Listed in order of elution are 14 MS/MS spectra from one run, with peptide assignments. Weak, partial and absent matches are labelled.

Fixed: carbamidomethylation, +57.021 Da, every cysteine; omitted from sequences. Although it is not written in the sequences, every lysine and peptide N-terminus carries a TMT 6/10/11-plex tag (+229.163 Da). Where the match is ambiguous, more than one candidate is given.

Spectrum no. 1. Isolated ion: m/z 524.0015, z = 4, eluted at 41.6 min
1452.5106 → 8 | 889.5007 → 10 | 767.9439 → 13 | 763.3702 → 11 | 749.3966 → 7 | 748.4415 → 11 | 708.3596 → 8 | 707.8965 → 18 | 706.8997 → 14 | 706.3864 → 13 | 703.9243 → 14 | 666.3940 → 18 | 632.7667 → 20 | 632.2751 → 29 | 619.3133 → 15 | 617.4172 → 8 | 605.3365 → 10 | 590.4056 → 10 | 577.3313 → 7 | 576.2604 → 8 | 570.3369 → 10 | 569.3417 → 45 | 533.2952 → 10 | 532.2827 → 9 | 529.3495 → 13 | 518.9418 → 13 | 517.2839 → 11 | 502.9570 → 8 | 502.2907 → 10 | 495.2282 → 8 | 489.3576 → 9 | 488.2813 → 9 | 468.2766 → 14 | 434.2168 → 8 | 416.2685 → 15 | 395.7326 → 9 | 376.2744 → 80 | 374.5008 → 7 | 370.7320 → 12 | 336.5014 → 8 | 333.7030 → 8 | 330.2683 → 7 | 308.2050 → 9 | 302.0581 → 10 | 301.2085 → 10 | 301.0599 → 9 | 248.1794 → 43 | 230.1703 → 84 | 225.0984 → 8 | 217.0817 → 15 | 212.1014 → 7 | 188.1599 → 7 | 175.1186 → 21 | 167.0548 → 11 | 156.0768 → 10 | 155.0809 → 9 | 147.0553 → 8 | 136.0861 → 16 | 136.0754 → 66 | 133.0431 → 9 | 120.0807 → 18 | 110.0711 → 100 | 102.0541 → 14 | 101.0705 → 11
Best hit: THHHSCCNYPPSPLR isolated at M+1 - almost certain, 98%
What each peak is:
  175.1186 y1
  569.3417 y5
  666.3940 y6
  333.7030 y6^2
  468.2766 b2
  605.3365 b3
  495.2282 b6^2
  632.2751 b8^2
  110.0711 imm. H
  133.0431 imm. C(cam)
  136.0754 imm. Y
  230.1703 cleaved tag

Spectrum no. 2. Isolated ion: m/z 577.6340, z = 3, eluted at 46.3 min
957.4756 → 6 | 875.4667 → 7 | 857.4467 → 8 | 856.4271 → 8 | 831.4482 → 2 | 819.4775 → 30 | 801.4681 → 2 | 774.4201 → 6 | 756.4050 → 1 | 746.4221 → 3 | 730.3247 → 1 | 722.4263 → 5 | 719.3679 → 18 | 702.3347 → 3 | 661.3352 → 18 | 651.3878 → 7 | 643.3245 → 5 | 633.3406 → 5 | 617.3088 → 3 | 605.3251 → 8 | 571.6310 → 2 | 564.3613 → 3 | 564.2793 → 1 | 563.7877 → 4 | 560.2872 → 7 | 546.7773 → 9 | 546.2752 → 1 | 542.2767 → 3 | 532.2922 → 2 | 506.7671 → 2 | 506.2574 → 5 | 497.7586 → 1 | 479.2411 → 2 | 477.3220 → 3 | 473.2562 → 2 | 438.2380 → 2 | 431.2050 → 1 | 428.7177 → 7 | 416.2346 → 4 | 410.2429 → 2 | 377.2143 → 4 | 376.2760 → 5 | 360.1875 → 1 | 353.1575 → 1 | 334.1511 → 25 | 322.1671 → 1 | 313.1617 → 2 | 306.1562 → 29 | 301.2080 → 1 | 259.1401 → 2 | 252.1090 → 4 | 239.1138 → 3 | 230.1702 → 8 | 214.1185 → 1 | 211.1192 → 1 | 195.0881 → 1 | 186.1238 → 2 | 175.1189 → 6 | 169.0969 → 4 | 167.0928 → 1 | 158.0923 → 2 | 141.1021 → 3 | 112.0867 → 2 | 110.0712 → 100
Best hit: ADGSTITHNVETTR - more likely than not, 75% or none of these - less likely, 25%
What each peak is:
  175.1189 y1
  377.2143 y3
  506.2574 y4
  605.3251 y5
  719.3679 y6
  360.1875 y6^2
  856.4271 y7
  428.7177 y7^2
  957.4756 y8
  479.2411 y8^2
  301.2080 b1
  416.2346 b2
  473.2562 b3
  560.2872 b4
  661.3352 b5
  774.4201 b6
  875.4667 b7
  506.7671 b8^2
  563.7877 b9^2
  158.0923 y1-NH3
  259.1401 y2-NH3
  702.3347 y6-NH3
  542.2767 b4-H2O
  643.3245 b5-H2O
  756.4050 b6-H2O
  497.7586 b8-H2O^2
  532.2922 a4
  633.3406 a5
  746.4221 a6
  571.6310 p-H2O^3
  186.1238 internal NV-CO
  211.1192 internal TH-CO
  214.1185 internal NV
  239.1138 internal TH
  252.1090 internal HN
  353.1575 internal THN
  110.0712 imm. H
  112.0867 imm. R-NH3
  230.1702 cleaved tag

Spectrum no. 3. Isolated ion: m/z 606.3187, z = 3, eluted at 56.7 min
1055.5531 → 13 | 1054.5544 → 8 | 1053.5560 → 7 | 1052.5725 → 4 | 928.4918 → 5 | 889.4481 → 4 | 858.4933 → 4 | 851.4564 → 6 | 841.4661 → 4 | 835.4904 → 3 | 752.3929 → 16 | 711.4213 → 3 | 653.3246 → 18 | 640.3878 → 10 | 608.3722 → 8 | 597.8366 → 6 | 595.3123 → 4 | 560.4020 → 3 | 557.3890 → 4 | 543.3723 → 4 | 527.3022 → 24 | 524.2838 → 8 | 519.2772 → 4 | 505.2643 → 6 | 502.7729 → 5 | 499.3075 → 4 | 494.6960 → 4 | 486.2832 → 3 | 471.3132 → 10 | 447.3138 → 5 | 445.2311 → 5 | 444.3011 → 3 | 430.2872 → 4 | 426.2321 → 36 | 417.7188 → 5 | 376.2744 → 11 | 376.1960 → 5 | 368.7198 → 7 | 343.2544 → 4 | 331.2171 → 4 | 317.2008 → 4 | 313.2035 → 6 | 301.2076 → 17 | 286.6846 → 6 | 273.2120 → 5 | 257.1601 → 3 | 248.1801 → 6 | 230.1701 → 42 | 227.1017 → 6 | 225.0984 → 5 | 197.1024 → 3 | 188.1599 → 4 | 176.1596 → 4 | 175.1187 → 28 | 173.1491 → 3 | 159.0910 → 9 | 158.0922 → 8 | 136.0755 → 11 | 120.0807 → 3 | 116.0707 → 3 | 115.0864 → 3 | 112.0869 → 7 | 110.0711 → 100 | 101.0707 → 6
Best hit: unidentified

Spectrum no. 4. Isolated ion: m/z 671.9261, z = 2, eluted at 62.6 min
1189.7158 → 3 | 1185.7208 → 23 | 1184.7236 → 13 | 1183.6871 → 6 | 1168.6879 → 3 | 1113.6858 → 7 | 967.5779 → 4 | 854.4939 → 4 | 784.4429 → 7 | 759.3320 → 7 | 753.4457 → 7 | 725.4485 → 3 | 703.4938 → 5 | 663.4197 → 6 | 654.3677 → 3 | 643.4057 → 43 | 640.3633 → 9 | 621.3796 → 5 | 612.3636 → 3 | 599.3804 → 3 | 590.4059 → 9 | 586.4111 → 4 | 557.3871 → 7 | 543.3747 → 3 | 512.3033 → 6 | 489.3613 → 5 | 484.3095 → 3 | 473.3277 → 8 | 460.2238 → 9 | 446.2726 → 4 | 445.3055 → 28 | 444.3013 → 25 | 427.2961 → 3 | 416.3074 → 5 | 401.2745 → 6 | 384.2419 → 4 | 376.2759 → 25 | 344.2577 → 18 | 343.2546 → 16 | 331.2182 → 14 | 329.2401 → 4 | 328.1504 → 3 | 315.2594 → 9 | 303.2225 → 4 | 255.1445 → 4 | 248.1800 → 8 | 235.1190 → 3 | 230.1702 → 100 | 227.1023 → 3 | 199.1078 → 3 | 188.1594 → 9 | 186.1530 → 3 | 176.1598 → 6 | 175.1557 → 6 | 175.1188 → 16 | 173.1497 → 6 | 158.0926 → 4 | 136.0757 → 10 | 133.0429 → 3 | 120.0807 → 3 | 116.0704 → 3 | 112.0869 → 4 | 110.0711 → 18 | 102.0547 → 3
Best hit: PGQQITLK - highly likely, 85% or none of these - less likely, 15%
What each peak is:
  376.2759 y1
  489.3613 y2
  590.4059 y3
  703.4938 y4
  384.2419 b2
  512.3033 b3
  640.3633 b4
  753.4457 b5
  854.4939 b6
  967.5779 b7
  484.3095 a3
  612.3636 a4
  725.4485 a5
  663.4197 p-NH3^2
  230.1702 cleaved tag

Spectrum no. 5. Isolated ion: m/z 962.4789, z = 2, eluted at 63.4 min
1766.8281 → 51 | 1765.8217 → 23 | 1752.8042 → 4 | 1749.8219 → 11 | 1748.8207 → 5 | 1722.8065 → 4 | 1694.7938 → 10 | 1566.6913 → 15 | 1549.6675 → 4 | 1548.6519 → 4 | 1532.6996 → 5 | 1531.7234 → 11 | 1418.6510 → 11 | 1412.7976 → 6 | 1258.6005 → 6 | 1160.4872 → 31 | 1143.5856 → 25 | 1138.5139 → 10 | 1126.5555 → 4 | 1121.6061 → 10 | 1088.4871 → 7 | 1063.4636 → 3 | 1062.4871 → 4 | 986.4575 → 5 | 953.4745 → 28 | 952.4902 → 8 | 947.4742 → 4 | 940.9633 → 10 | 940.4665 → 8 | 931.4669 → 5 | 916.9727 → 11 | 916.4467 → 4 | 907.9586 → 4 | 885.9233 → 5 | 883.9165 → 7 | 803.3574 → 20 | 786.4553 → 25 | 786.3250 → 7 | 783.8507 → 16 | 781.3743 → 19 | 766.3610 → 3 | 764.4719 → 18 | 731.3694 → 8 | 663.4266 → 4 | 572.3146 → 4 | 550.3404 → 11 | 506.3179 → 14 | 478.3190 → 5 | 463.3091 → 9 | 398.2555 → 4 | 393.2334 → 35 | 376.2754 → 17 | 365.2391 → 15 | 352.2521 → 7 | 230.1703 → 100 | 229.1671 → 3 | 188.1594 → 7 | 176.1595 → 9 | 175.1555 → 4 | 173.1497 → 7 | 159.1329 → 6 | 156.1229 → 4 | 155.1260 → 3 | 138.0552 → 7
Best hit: YICDNQDTISSK plus a sodium ion in place of a proton (+21.982 Da), site not determined - highly likely, 90%
What each peak is:
  376.2754 y1
  463.3091 y2
  550.3404 y3
  663.4266 y4
  764.4719 y5
  1121.6061 y8
  1258.6005 y9
  1418.6510 y10
  1531.7234 y11
  766.3610 y11^2
  393.2334 b1
  506.3179 b2
  803.3574 b4
  1160.4872 b7
  365.2391 a1
  478.3190 a2
  953.4745 p-H2O^2
  230.1703 cleaved tag

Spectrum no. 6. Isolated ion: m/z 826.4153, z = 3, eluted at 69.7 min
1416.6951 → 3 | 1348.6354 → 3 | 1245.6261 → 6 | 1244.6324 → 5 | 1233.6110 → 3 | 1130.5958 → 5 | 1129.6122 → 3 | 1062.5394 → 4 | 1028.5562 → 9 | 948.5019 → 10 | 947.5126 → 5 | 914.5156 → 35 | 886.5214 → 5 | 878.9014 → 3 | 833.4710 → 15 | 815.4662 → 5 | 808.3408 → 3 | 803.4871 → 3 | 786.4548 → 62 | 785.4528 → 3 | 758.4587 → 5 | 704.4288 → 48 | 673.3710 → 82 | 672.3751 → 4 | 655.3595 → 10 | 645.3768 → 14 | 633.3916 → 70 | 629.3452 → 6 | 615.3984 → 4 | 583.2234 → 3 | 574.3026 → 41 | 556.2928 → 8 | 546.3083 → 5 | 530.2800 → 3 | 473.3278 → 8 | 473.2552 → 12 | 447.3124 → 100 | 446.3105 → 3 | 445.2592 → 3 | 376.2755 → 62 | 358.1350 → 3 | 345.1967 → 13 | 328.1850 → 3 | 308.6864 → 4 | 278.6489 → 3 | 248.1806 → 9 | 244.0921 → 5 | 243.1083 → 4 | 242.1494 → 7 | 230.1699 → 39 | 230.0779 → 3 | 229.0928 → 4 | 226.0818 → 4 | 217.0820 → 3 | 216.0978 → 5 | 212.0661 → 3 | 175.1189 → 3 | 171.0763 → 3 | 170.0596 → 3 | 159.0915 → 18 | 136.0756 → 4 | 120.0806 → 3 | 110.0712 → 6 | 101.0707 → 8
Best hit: DQTVIQNTDGNNN[Deamidated]EAWAK - about even, 50% or DQTVIQNTDGNN[Deamidated]NEAWAK - about even, 40% or DQTVIQNTDGN[Deamidated]NNEAWAK - less likely, 5%
These differ only in where the modification sits.
What each peak is, assuming the first:
  376.2755 y1
  447.3124 y2
  633.3916 y3
  704.4288 y4
  833.4710 y5
  948.5019 y6
  1062.5394 y7
  1233.6110 y9
  1348.6354 y10
  345.1967 b1
  473.2552 b2
  574.3026 b3
  673.3710 b4
  786.4548 b5
  914.5156 b6
  1028.5562 b7
  1129.6122 b8
  1244.6324 b9
  308.6864 y3-NH3^2
  815.4662 y5-H2O
  556.2928 b3-H2O
  655.3595 b4-H2O
  445.2592 a2
  546.3083 a3
  645.3768 a4
  758.4587 a5
  886.5214 a6
  216.0978 internal NT
  217.0820 internal TD
  229.0928 internal NN
  230.0779 internal NN[Deamidated]
  242.1494 internal IQ
  243.1083 internal QN
  101.0707 imm. Q
  159.0915 imm. W
  230.1699 cleaved tag
  1245.6261 b9 M+1

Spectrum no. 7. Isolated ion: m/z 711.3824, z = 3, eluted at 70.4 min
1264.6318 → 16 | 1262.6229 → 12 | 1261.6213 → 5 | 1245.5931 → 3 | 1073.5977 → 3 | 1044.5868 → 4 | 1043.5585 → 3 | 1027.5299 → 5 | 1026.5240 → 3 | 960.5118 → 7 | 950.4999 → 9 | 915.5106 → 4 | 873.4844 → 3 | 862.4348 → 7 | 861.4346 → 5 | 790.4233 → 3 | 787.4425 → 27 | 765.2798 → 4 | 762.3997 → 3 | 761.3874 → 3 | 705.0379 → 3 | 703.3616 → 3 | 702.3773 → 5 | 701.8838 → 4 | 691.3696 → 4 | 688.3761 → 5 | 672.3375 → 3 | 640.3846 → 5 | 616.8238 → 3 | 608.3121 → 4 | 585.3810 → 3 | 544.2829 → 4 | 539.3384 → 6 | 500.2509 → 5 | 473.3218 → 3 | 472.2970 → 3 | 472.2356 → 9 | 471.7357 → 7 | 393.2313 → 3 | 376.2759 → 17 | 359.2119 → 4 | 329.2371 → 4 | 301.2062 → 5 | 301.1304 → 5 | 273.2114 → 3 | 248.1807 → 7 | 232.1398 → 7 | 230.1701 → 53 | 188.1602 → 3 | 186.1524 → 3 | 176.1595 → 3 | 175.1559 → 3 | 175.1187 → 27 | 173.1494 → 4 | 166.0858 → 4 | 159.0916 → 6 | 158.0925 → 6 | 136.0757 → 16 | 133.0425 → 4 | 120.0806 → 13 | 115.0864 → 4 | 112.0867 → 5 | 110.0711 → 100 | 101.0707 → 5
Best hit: EIISDYHQQFTYK isolated at M+2 - almost certain, 99%
What each peak is:
  376.2759 y1
  539.3384 y2
  640.3846 y3
  915.5106 y5
  1043.5585 y6
  359.2119 b1
  472.2970 b2
  585.3810 b3
  787.4425 b5
  950.4999 b6
  544.2829 b7^2
  608.3121 b8^2
  672.3375 b9^2
  705.0379 p-NH3^3
  301.1304 internal YH
  101.0707 imm. Q
  110.0711 imm. H
  120.0806 imm. F
  136.0757 imm. Y
  230.1701 cleaved tag

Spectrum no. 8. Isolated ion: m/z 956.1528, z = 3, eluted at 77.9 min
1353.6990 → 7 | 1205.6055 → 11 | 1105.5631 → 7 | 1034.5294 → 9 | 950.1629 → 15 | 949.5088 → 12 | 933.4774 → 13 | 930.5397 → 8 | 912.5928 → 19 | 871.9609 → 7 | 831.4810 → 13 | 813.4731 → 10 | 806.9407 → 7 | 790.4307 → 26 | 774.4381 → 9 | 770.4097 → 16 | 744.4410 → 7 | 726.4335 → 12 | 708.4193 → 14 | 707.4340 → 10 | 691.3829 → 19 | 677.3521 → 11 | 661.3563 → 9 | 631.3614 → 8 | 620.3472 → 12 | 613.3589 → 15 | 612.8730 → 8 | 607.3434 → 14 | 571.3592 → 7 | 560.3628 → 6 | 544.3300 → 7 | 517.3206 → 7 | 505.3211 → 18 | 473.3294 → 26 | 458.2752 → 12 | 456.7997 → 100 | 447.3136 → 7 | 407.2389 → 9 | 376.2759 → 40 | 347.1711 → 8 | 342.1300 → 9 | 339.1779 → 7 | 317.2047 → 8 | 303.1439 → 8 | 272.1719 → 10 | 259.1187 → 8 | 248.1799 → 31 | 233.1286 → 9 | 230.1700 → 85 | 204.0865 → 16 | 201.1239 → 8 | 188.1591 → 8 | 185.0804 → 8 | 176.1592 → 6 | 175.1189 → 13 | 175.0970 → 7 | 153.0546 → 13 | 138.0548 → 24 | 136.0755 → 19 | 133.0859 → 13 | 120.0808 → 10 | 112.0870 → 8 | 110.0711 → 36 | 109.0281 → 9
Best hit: TM[Oxidation]QALPYNTQGNSNNYLHLSVPR isolated at M+3 - more likely than not, 80% or none of these - less likely, 20%
What each peak is:
  175.1189 y1
  272.1719 y2
  458.2752 y4
  571.3592 y5
  708.4193 y6
  677.3521 b4
  790.4307 b5
  691.3829 y6-NH3
  726.4335 b5-CH4SO
  110.0711 imm. H
  112.0870 imm. R-NH3
  136.0755 imm. Y
  230.1700 cleaved tag

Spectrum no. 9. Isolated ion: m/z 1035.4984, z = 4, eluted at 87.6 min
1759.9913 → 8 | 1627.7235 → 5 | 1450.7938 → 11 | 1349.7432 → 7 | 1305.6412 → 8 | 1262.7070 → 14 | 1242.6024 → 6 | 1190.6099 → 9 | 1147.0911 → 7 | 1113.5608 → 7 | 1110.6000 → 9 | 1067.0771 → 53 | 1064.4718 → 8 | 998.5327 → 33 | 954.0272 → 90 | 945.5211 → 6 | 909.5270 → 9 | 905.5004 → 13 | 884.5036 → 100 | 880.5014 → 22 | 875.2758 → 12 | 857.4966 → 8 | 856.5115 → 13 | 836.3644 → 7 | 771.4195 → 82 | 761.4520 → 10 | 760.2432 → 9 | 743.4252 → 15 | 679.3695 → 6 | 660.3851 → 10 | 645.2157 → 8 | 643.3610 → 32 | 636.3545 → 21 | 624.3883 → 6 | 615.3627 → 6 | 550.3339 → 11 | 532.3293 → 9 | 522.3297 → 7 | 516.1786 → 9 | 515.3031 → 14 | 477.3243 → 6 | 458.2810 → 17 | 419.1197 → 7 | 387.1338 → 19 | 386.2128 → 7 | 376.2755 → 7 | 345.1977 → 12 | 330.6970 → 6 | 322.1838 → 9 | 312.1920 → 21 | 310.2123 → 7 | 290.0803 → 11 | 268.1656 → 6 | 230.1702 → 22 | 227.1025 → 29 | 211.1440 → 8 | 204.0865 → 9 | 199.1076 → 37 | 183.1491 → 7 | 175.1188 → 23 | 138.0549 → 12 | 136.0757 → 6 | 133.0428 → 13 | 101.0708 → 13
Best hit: DIGQQLPECEEDDSCPEPPKIEN[Deamidated]GYVEYLVR isolated at M+1 - highly likely, 90%
What each peak is:
  175.1188 y1
  550.3339 y4
  998.5327 y8
  1113.5608 y9
  1242.6024 y10
  905.5004 y13^2
  954.0272 y14^2
  636.3545 y14^3
  1067.0771 y16^2
  1147.0911 y17^2
  1190.6099 y18^2
  1305.6412 y20^2
  345.1977 b1
  458.2810 b2
  515.3031 b3
  643.3610 b4
  771.4195 b5
  884.5036 b6
  1110.6000 b8
  945.5211 y14-NH3^2
  615.3627 a4
  743.4252 a5
  856.5115 a6
  183.1491 internal LP-CO
  199.1076 internal PE-CO
  211.1440 internal LP
  227.1025 internal PE
  290.0803 internal EC
  387.1338 internal PEC
  516.1786 internal PECE
  645.2157 internal PECEE
  760.2432 internal PECEED
  909.5270 internal PPKIEN[Deamidated]
  101.0708 imm. Q
  133.0428 imm. C(cam)
  136.0757 imm. Y
  230.1702 cleaved tag

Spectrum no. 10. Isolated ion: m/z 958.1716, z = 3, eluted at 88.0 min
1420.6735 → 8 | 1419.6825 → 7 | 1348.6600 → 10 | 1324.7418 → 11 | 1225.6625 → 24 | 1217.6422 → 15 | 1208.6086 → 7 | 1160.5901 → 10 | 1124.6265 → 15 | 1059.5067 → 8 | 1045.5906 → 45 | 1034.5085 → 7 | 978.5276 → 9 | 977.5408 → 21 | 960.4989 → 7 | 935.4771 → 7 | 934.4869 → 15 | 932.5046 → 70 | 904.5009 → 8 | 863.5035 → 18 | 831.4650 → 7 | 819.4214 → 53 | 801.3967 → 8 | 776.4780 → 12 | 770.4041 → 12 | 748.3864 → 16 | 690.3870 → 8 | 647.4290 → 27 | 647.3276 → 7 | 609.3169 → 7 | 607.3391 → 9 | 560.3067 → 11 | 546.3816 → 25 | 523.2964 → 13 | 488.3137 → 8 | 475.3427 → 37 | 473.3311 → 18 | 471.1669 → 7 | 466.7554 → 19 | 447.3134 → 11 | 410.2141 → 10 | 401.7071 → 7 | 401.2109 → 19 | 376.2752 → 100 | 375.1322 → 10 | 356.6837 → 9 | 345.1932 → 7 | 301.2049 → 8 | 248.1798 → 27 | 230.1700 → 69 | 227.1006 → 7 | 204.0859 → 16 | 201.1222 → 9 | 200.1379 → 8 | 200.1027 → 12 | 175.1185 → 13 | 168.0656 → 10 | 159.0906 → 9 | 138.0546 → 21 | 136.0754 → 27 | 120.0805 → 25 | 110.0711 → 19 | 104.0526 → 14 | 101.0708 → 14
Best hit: AMQSTALIN[Deamidated]GMAQVTFNSETAVK isolated at M+1 - highly likely, 90%
What each peak is:
  376.2752 y1
  475.3427 y2
  546.3816 y3
  647.4290 y4
  776.4780 y5
  863.5035 y6
  977.5408 y7
  1124.6265 y8
  1225.6625 y9
  1324.7418 y10
  301.2049 b1
  560.3067 b3
  748.3864 b5
  819.4214 b6
  932.5046 b7
  1045.5906 b8
  1217.6422 b10
  200.1027 internal AQ
  201.1222 internal VT
  375.1322 internal N[Deamidated]GMA
  101.0708 imm. Q
  104.0526 imm. M
  120.0805 imm. F
  230.1700 cleaved tag

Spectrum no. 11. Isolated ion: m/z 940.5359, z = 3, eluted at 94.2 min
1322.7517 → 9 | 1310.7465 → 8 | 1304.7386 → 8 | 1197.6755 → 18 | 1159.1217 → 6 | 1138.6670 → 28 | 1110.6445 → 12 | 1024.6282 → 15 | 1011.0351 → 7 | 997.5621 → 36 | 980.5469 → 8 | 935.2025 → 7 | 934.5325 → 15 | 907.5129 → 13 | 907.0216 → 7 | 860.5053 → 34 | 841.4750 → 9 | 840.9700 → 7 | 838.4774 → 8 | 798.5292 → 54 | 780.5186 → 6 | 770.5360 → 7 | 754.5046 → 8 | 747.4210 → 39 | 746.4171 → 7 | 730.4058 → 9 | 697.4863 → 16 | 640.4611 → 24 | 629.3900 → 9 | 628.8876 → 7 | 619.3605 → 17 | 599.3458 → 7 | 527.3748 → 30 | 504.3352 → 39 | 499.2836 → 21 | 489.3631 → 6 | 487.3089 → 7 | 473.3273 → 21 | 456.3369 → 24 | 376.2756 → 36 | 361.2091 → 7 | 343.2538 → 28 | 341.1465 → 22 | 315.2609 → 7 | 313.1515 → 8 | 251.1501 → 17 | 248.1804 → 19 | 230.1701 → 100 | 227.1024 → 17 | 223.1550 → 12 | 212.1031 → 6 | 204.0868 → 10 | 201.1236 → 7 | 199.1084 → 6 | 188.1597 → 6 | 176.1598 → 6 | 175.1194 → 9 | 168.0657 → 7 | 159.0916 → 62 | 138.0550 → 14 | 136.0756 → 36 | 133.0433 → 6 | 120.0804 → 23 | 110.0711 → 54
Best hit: LLALGTPENPSWLSIHLQDQK isolated at M+1 - almost certain, 99%
What each peak is:
  376.2756 y1
  504.3352 y2
  619.3605 y3
  747.4210 y4
  860.5053 y5
  997.5621 y6
  499.2836 y6^2
  1110.6445 y7
  1197.6755 y8
  599.3458 y8^2
  840.9700 y12^2
  1011.0351 y15^2
  343.2538 b1
  456.3369 b2
  527.3748 b3
  640.4611 b4
  697.4863 b5
  798.5292 b6
  1024.6282 b8
  1138.6670 b9
  1322.7517 b11
  487.3089 y2-NH3
  980.5469 y6-NH3
  780.5186 b6-H2O
  1304.7386 b11-H2O
  315.2609 a1
  770.5360 a6
  934.5325 p-NH3^3
  199.1084 internal TP
  201.1236 internal LS
  212.1031 internal NP
  223.1550 internal IH-CO
  227.1024 internal PE
  251.1501 internal IH
  341.1465 internal PEN
  110.0711 imm. H
  159.0916 imm. W
  230.1701 cleaved tag
  841.4750 y12^2 M+1

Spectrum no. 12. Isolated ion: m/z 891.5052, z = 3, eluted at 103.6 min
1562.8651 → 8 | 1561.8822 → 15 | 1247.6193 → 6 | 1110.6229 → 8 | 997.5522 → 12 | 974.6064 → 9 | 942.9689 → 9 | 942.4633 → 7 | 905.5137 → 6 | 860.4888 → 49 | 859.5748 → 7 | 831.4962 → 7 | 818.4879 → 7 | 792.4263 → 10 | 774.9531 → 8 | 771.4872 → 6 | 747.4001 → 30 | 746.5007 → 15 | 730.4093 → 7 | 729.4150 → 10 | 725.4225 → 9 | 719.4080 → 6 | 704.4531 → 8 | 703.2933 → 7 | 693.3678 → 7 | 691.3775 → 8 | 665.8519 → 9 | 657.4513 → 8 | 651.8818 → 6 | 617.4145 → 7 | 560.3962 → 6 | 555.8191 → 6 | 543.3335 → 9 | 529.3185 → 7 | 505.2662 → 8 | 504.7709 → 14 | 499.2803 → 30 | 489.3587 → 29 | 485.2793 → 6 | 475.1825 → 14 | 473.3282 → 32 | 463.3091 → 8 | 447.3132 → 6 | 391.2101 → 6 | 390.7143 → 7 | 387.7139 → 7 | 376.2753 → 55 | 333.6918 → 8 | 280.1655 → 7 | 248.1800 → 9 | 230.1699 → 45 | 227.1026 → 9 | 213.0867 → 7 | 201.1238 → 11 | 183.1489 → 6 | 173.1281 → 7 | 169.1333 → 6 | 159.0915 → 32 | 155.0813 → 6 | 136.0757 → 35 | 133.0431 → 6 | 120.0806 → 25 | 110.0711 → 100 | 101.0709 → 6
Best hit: TLSSELHIPDFDIDLGTVLK isolated at M+1 - highly likely, 90%
What each peak is:
  376.2753 y1
  489.3587 y2
  746.5007 y5
  859.5748 y6
  974.6064 y7
  1561.8822 y12
  747.4001 b5
  860.4888 b6
  997.5522 b7
  499.2803 b7^2
  1110.6229 b8
  555.8191 b8^2
  719.4080 a5
  173.1281 internal LS-CO
  201.1238 internal LS
  213.0867 internal PD
  475.1825 internal PDFD
  703.2933 internal PDFDID
  110.0711 imm. H
  120.0806 imm. F
  230.1699 cleaved tag

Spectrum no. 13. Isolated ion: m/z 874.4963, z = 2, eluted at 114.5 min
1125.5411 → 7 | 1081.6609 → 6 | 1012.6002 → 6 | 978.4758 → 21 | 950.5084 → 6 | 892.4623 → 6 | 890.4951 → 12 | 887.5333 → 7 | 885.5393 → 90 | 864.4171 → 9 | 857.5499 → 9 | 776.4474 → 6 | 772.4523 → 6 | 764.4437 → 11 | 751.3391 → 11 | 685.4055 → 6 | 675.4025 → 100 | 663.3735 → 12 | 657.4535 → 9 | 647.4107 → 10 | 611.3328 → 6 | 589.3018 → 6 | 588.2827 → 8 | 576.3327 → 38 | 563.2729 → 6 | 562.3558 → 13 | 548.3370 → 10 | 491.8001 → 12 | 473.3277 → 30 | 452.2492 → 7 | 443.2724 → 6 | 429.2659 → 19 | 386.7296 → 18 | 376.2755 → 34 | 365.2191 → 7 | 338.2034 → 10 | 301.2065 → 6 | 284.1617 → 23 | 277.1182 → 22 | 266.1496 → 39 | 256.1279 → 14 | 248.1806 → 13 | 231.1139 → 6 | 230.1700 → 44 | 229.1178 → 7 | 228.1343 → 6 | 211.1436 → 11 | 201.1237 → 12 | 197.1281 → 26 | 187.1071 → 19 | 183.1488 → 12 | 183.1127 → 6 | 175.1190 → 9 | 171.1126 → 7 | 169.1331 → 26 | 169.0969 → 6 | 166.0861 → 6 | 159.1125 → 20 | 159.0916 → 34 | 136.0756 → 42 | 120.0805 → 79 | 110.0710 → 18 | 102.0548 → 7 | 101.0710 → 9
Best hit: AQFVPLPVSVSVEF - almost certain, 99%
What each peak is:
  166.0861 y1
  301.2065 b1
  429.2659 b2
  576.3327 b3
  675.4025 b4
  772.4523 b5
  885.5393 b6
  1081.6609 b8
  277.1182 y2-H2O
  548.3370 a3
  647.4107 a4
  857.5499 a6
  266.1496 internal PVS-H2O
  284.1617 internal PVS
  101.0710 imm. Q
  102.0548 imm. E
  120.0805 imm. F
  230.1700 cleaved tag

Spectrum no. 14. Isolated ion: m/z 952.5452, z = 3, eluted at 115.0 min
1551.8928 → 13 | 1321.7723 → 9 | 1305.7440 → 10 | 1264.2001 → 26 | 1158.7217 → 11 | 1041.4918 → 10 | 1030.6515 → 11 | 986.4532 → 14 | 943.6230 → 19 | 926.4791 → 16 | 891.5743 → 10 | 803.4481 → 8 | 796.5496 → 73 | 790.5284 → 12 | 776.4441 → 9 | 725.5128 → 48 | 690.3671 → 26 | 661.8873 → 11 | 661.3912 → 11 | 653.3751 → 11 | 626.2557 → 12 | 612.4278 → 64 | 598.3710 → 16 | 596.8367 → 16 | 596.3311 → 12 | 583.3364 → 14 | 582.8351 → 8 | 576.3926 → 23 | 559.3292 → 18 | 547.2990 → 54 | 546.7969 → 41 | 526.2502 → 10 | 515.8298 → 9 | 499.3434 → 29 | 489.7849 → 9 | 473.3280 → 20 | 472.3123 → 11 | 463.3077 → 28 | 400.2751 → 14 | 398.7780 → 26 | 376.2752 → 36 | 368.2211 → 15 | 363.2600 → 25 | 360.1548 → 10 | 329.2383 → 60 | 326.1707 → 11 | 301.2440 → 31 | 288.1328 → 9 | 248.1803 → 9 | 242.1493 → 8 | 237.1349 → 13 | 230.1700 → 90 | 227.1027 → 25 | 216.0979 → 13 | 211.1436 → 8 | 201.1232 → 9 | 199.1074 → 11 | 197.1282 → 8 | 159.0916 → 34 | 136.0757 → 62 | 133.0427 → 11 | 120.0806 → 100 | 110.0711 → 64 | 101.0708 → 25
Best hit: VPTAHLEDVLPLAEDITTILSK plus a sodium ion in place of a proton (+21.982 Da), site not determined - highly likely, 90%
What each peak is:
  376.2752 y1
  463.3077 y2
  576.3926 y3
  790.5284 y5
  891.5743 y6
  1551.8928 y12
  776.4441 y12^2
  1264.2001 y21^2
  329.2383 b1
  598.3710 b4
  368.2211 b5^2
  546.7969 b8^2
  596.3311 b9^2
  926.4791 b15^2
  301.2440 a1
  499.3434 a3
  110.0711 imm. H
  230.1700 cleaved tag
  547.2990 b8^2 M+1
  596.8367 b9^2 M+1

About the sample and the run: The sample was prepared from Bos taurus. Recorded for this sample: material: serum; time: 12-24 h after calving; mixed groups: retained placenta and physiologic puerperium samples plus pooled internal standard. Enzyme: trypsin. Note that the instrument was Q Exactive.